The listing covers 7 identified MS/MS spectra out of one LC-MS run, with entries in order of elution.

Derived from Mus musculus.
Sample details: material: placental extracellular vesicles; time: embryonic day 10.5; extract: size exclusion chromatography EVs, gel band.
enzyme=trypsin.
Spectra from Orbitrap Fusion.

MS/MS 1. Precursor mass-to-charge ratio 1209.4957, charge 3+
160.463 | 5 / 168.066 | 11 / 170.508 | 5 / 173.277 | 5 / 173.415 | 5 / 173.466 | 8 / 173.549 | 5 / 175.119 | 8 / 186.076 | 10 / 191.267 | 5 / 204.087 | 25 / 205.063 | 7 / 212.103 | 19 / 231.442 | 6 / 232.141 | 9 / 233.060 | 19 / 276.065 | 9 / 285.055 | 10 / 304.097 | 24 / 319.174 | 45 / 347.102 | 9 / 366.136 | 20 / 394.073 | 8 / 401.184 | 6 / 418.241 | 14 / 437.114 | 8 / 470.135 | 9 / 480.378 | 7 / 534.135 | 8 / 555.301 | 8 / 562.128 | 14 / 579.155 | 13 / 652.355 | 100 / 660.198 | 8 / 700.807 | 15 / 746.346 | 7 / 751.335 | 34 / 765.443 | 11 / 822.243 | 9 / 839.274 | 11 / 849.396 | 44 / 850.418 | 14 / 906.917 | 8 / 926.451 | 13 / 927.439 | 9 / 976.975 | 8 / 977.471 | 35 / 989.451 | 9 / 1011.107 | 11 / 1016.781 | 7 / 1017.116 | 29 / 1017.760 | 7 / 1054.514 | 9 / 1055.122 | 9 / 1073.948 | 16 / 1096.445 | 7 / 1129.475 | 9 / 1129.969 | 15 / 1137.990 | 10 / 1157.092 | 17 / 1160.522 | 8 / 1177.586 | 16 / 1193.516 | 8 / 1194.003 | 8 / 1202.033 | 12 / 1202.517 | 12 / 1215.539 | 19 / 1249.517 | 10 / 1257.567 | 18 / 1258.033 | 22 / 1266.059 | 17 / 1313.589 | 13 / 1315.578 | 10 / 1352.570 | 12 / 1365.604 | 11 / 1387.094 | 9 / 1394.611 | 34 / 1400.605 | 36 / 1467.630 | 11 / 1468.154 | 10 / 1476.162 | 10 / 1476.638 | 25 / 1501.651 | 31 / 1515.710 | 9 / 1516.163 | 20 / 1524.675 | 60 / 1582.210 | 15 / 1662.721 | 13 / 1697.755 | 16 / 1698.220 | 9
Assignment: AC[+58.0055]AC[+58.0055]NPYGTVQQQSSC[+58.0055]NPVTGQC[+58.0055]QC[+58.0055]LPHVSGR
Assignment confidence: 0.90
Ions assigned: 175.119 = y1, 232.141 = y2, 319.174 = y3, 418.241 = y4, 555.301 = y5, 652.355 = y6, 765.443 = y7, 926.451 = y8, 1054.514 = y9, 1215.539 = y10, 1400.605 = y12, 700.807 = y12^2, 1501.651 = y13, 751.335 = y13^2, 1697.755 = y15, 849.396 = y15^2, 1073.948 = y19^2, 1137.990 = y20^2, 1202.033 = y21^2, 1266.059 = y22^2, 1315.578 = y23^2, 1394.611 = y25^2, 1476.162 = y26^2, 1524.675 = y27^2, 233.060 = b2, 304.097 = b3, 579.155 = b5, 839.274 = b7, 1129.475 = y20-17^2, 1193.516 = y21-17^2, 1467.630 = y26-17^2, 1516.163 = y27-17^2, 562.128 = b5-17, 822.243 = b7-17, 205.063 = a2, 212.103 = internal-NP, 276.065 = internal-C[+58.0055]N, 347.102 = internal-AC[+58.0055]N, 394.073 = internal-C[+58.0055]AC[+58.0055], 927.439 = y8+i, 1129.969 = y20-17^2+i, 1194.003 = y21-17^2+i, 1202.517 = y21^2+i, 1468.154 = y26-17^2+i

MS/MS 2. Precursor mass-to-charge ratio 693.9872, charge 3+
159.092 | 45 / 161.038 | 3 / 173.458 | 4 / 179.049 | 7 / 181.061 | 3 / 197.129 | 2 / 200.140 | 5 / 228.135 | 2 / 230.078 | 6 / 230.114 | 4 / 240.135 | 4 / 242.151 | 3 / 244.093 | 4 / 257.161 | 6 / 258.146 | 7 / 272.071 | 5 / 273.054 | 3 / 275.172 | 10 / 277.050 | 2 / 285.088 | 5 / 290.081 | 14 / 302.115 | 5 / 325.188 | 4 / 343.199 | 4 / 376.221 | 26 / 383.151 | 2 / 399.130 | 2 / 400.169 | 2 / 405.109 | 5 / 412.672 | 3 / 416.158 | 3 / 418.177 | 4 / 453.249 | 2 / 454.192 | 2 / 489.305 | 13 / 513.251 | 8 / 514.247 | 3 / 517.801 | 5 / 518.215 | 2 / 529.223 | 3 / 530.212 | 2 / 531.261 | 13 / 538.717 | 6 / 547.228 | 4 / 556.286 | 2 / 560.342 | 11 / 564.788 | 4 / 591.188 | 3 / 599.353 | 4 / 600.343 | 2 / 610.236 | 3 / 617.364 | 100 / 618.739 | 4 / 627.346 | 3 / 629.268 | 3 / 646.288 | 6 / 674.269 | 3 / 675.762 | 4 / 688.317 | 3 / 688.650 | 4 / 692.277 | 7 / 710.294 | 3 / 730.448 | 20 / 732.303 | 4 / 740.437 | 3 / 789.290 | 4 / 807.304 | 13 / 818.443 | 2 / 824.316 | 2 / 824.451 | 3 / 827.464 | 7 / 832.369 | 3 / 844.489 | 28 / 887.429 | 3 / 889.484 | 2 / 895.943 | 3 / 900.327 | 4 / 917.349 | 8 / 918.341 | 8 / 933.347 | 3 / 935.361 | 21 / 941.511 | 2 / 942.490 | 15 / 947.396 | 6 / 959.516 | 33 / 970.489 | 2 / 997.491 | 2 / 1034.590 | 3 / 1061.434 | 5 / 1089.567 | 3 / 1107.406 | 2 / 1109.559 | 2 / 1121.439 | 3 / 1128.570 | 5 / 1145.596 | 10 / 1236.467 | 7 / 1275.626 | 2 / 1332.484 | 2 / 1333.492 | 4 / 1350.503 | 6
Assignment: C[+58.0055]QKIC[+58.0055]DQWDNLGALTQK
Assignment confidence: 0.90
Ions assigned: 275.172 = y2, 376.221 = y3, 489.305 = y4, 560.342 = y5, 617.364 = y6, 730.448 = y7, 844.489 = y8, 959.516 = y9, 1145.596 = y10, 895.943 = y15^2, 290.081 = b2, 418.177 = b3, 531.261 = b4, 692.277 = b5, 807.304 = b6, 935.361 = b7, 1121.439 = b8, 1236.467 = b9, 618.739 = b9^2, 1350.503 = b10, 675.762 = b10^2, 732.303 = b11^2, 257.161 = y2-18, 258.146 = y2-17, 599.353 = y6-18, 600.343 = y6-17, 827.464 = y8-17, 941.511 = y9-18, 942.490 = y9-17, 1128.570 = y10-17, 564.788 = y10-17^2, 887.429 = y15-17^2, 272.071 = b2-18, 273.054 = b2-17, 400.169 = b3-18, 513.251 = b4-18, 674.269 = b5-18, 789.290 = b6-18, 917.349 = b7-18, 918.341 = b7-17, 1333.492 = b10-17, 688.317 = prec-17^3, 200.140 = internal-NL-28, 228.135 = internal-NL, 230.078 = internal-DN, 230.114 = internal-TQ, 242.151 = internal-LGA, 244.093 = internal-DQ, 277.050 = internal-C[+58.0055]D, 302.115 = internal-WD, 325.188 = internal-LTQ-18, 343.199 = internal-LTQ, 405.109 = internal-C[+58.0055]DQ, 416.158 = internal-WDN, 591.188 = internal-C[+58.0055]DQW, 159.092 = imm W, 514.247 = b4-18+i, 688.650 = prec-17^3+i

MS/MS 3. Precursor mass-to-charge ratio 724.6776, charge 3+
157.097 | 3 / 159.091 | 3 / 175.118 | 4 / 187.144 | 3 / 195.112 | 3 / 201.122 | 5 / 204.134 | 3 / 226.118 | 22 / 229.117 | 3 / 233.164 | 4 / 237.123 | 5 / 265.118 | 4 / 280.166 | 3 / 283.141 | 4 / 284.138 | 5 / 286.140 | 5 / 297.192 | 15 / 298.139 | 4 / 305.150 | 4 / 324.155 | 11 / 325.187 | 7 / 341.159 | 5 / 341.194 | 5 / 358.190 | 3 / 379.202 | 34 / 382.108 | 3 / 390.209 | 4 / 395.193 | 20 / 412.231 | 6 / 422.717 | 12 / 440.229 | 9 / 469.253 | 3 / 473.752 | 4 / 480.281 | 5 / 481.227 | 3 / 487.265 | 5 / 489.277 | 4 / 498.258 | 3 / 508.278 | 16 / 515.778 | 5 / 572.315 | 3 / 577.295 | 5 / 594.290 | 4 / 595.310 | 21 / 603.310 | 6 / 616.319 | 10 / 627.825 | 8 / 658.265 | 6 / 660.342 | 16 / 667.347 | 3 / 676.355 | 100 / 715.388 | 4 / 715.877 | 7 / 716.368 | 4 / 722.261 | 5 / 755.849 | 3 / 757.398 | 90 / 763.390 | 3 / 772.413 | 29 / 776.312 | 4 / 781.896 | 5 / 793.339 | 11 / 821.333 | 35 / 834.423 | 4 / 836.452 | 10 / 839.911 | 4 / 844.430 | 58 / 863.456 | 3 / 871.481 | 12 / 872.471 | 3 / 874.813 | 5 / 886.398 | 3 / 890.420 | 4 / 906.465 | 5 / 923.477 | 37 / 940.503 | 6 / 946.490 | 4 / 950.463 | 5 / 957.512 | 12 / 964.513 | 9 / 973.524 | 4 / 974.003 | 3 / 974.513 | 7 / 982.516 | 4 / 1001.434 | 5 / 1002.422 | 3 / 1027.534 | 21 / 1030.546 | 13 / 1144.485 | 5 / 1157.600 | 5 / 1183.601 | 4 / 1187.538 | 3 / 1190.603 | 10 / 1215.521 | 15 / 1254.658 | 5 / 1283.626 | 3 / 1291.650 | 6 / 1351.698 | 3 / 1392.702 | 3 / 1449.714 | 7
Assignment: YGC[+58.0055]PWGVPPEAISPGNVQSR
Assignment confidence: 0.90
Ions assigned: 175.118 = y1, 390.209 = y3, 489.277 = y4, 660.342 = y6, 757.398 = y7, 379.202 = y7^2, 844.430 = y8, 422.717 = y8^2, 957.512 = y9, 1157.600 = y11, 1254.658 = y12, 627.825 = y12^2, 1351.698 = y13, 676.355 = y13^2, 382.108 = b3, 722.261 = b6, 821.333 = b7, 1144.485 = b10, 1215.521 = b11, 667.347 = y13-18^2, 793.339 = a7, 157.097 = internal-GV, 195.112 = internal-PP, 201.122 = internal-IS, 284.138 = internal-PW, 298.139 = internal-PEA, 324.155 = internal-PPE, 341.159 = internal-PWG, 395.193 = internal-PPEA, 440.229 = internal-PWGV, 498.258 = internal-PEAIS, 508.278 = internal-PPEAI, 595.310 = internal-PPEAIS, 159.091 = imm W

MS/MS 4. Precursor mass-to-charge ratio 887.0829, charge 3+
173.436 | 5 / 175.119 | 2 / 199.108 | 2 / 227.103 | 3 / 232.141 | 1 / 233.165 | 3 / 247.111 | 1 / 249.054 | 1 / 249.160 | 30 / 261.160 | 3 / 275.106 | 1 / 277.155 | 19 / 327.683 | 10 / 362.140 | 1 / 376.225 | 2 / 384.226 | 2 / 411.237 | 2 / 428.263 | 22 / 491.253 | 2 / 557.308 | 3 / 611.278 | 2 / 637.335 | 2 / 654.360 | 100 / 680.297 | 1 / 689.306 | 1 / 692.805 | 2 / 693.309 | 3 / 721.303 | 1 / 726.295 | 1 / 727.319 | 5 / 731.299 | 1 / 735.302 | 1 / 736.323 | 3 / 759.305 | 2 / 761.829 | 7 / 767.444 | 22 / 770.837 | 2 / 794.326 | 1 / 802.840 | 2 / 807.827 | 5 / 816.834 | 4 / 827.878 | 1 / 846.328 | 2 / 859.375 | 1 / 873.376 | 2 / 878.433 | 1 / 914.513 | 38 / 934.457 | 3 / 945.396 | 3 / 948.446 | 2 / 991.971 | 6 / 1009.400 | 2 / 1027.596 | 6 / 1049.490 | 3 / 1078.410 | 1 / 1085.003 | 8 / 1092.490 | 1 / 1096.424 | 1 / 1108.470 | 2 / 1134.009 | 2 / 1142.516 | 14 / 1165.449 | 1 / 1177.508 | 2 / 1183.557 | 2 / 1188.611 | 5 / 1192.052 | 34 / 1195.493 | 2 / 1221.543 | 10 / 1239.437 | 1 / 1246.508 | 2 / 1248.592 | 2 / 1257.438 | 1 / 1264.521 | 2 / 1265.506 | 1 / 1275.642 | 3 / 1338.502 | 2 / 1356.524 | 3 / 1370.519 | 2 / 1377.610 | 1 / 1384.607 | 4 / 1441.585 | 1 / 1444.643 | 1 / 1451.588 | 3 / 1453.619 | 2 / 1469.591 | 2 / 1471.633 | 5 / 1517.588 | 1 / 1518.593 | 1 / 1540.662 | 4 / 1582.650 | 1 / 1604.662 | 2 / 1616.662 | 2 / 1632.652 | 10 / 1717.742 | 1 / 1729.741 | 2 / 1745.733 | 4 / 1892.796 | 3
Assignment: YIVDADDRSGEYSC[+58.0055]IFLPEPVGR
Assignment confidence: 0.90
Ions assigned: 175.119 = y1, 232.141 = y2, 428.263 = y4, 557.308 = y5, 654.360 = y6, 327.683 = y6^2, 767.444 = y7, 384.226 = y7^2, 914.513 = y8, 1027.596 = y9, 1188.611 = y10, 1275.642 = y11, 934.457 = y16^2, 991.971 = y17^2, 1049.490 = y18^2, 1085.003 = y19^2, 1142.516 = y20^2, 1192.052 = y21^2, 1248.592 = y22^2, 277.155 = b2, 376.225 = b3, 491.253 = b4, 948.446 = b8, 1092.490 = b10, 1221.543 = b11, 611.278 = b11^2, 1384.607 = b12, 692.805 = b12^2, 1471.633 = b13, 736.323 = b13^2, 1632.652 = b14, 816.834 = b14^2, 1745.733 = b15, 873.376 = b15^2, 1892.796 = b16, 411.237 = y4-17, 637.335 = y6-17, 1134.009 = y20-17^2, 1453.619 = b13-18, 727.319 = b13-18^2, 807.827 = b14-18^2, 249.160 = a2, 1604.662 = a14, 1717.742 = a15, 199.108 = internal-PE-28, 227.103 = internal-PE, 233.165 = internal-IF-28, 247.111 = internal-C[+58.0055]I-28, 249.054 = internal-SC[+58.0055], 261.160 = internal-IF, 275.106 = internal-C[+58.0055]I, 362.140 = internal-SC[+58.0055]I, 693.309 = b12^2+i

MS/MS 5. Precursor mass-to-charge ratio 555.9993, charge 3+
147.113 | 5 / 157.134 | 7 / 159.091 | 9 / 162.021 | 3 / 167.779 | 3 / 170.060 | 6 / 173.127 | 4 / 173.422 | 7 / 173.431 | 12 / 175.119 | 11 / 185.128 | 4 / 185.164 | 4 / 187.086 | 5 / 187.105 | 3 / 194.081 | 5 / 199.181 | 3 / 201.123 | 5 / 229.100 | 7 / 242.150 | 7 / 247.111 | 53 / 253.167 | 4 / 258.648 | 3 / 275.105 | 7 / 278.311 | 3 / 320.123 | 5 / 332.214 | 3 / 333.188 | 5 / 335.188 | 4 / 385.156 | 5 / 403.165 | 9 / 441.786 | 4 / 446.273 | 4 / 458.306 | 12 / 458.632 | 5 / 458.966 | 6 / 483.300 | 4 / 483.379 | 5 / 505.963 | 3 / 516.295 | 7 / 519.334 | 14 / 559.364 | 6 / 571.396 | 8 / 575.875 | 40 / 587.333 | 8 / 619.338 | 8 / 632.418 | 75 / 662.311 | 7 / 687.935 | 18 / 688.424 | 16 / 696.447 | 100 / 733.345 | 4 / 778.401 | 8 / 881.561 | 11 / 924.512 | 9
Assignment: C[+58.0055]LQLLRPGGVLAVLR
Assignment confidence: 0.90
Ions assigned: 175.119 = y1, 458.306 = y4, 571.396 = y5, 881.561 = y9, 519.334 = y10^2, 575.875 = y11^2, 632.418 = y12^2, 696.447 = y13^2, 275.105 = b2, 403.165 = b3, 687.935 = y13-17^2, 385.156 = b3-18, 247.111 = a2, 157.134 = internal-LA-28, 185.128 = internal-LA, 242.150 = internal-LQ

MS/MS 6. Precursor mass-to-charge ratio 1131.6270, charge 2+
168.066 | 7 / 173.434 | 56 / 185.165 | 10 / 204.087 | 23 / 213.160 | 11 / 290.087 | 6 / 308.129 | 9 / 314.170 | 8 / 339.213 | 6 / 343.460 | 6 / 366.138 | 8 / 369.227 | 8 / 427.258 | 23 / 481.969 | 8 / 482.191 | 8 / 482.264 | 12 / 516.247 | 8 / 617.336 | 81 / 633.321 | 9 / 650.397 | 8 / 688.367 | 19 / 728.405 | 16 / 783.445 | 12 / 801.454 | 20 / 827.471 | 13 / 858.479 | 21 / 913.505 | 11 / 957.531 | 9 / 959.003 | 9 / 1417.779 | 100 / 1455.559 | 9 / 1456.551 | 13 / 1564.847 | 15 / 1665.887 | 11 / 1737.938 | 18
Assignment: VLVDVATFPVYTVGAIPIVC[+58.0055]K
Assignment confidence: 0.90
Ions assigned: 308.129 = y2, 617.336 = y5, 801.454 = y7, 858.479 = y8, 957.531 = y9, 1417.779 = y13, 1564.847 = y14, 1665.887 = y15, 213.160 = b2, 427.258 = b4, 827.471 = b8-18, 185.165 = a2, 314.170 = internal-VDV

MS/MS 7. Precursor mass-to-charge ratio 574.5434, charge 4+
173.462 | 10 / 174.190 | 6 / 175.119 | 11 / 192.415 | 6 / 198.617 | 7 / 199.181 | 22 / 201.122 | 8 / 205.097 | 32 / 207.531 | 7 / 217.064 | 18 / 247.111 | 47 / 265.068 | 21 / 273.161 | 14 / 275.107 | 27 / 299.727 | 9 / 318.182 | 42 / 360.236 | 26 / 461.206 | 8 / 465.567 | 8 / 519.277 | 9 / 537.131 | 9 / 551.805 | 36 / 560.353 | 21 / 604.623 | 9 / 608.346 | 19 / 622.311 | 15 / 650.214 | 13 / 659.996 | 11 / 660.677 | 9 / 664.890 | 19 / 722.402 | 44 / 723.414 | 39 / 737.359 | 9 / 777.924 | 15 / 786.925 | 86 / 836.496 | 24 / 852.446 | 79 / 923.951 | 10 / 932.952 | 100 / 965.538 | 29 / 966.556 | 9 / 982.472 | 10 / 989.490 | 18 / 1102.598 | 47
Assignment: FGIIC[+58.0055]MEDLIHEIYTVGKR
Assignment confidence: 0.90
Ions assigned: 175.119 = y1, 360.236 = y3, 560.353 = y5, 723.414 = y6, 836.496 = y7, 965.538 = y8, 1102.598 = y9, 551.805 = y9^2, 608.346 = y10^2, 664.890 = y11^2, 722.402 = y12^2, 786.925 = y13^2, 852.446 = y14^2, 932.952 = y15^2, 622.311 = y15^3, 989.490 = y16^2, 659.996 = y16^3, 205.097 = b2, 318.182 = b3, 777.924 = y13-18^2, 923.951 = y15-18^2, 201.122 = internal-TV, 247.111 = internal-IC[+58.0055]-28, 275.107 = internal-IC[+58.0055], 537.131 = internal-C[+58.0055]MED, 966.556 = y8+i